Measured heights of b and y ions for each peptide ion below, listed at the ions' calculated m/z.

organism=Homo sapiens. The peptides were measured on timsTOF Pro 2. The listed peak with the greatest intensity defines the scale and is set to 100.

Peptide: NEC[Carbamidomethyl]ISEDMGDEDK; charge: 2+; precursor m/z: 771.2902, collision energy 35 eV
244.093	59	b2
391.182	41	y3
404.123	97	b3
506.209	41	y4
517.208	100	b4
563.231	70	y5
694.271	75	y6
809.298	44	y7
848.309	84	b7
938.341	58	y8
1025.373	34	y9
1138.457	31	y10
1298.488	84	y11

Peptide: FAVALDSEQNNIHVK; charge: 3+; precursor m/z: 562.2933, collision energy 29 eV
219.113	73	b2
246.181	39	y2
318.181	40	b3
383.240	48	y3
389.218	55	b4
426.738	48	y7^2
491.259	56	y8^2
496.324	45	y4
502.302	47	b5
534.775	63	y9^2
592.289	100	y10^2
610.367	25	y5
617.329	9	b6
648.831	50	y11^2
684.349	64	y12^2
724.410	48	y6
733.884	93	y13^2
769.402	23	y14^2
769.884	56	b14^2
852.469	51	y7
981.511	54	y8
1068.543	35	y9
1183.570	24	y10

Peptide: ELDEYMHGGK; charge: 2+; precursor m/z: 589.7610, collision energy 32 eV
243.134	34	b2
261.156	30	y3
358.161	50	b3
398.215	87	y4
529.255	28	y5
692.318	87	y6
821.361	21	y7
918.366	21	b7
936.388	100	y8
1049.472	48	y9

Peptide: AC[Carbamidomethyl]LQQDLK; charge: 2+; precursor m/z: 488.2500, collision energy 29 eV
232.075	10	b2
260.197	21	y2
345.159	27	b3
375.224	36	y3
503.282	52	y4
631.341	85	y5
716.303	25	b6
744.425	100	y6
829.387	37	b7
904.456	10	y7

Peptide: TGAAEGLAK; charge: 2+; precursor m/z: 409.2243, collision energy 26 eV
218.150	80	y2
230.114	38	b3
301.151	38	b4
331.234	22	y3
388.255	26	y4
430.193	11	b5
487.215	37	b6
517.298	71	y5
588.335	74	y6
600.299	45	b7
659.372	64	y7
716.394	100	y8

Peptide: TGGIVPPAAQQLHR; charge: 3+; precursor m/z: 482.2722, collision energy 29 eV
216.098	32	b3
277.164	7	y4^2
312.178	68	y2
329.182	59	b4
376.712	30	y6^2
412.230	100	y7^2
425.262	32	y3
428.250	35	b5
460.757	69	y8^2
509.283	80	y9^2
525.303	27	b6
553.320	23	y4
672.381	18	y13^2
681.379	23	y5
693.393	27	b8
752.416	40	y6
764.430	7	b9
823.453	32	y7
920.506	33	y8
1017.559	37	y9

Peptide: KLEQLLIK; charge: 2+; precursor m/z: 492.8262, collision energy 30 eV
242.186	100	b2
260.197	55	y2
371.229	35	b3
373.281	42	y3
486.365	22	y4
499.287	42	b4
612.372	55	b5
614.424	20	y5
725.456	58	b6
743.466	89	y6
838.540	20	b7
856.550	55	y7

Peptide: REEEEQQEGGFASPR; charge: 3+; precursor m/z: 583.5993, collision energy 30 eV
272.172	28	y2
286.151	63	b2
289.158	73	y5^2
317.669	68	y6^2
359.204	87	y3
401.172	74	b6^2
415.194	33	b3
430.241	100	y4
465.202	77	b7^2
529.723	51	b8^2
544.236	78	b4
558.234	45	b9^2
577.309	50	y5
586.744	50	b10^2
634.331	79	y6
673.279	85	b5
691.352	76	y7
801.337	85	b6
820.395	66	y8
929.396	28	b7
948.453	59	y9
1058.438	29	b8
1115.460	40	b9

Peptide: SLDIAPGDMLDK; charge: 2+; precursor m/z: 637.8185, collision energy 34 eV
201.123	20	b2
262.140	29	y2
316.150	100	b3
375.224	35	y3
429.234	23	b4
500.271	25	b5
506.264	23	y4
621.291	21	y5
678.313	29	y6
775.365	97	y7
846.403	81	y8
900.413	6	b9
959.487	14	y9
1074.514	14	y10

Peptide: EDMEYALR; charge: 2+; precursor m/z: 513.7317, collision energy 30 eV
245.077	16	b2
288.203	13	y2
359.240	35	y3
376.117	22	b3
522.303	100	y4
651.346	53	y5
782.387	22	y6
897.413	15	y7

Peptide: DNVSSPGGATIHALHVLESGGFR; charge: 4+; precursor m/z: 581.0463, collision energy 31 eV
230.077	96	b2
262.135	27	y5^2
322.187	66	y2
329.146	100	b3
436.230	34	y4
501.262	76	y9^2
523.262	57	y5
557.804	76	y10^2
593.322	92	y11^2
652.305	74	y6
661.852	59	y12^2
718.394	46	y13^2
729.360	31	b15^2
765.389	91	y7
768.918	53	y14^2
832.947	36	y16^2
861.458	57	y17^2
864.457	72	y8
909.984	62	y18^2
1001.516	49	y9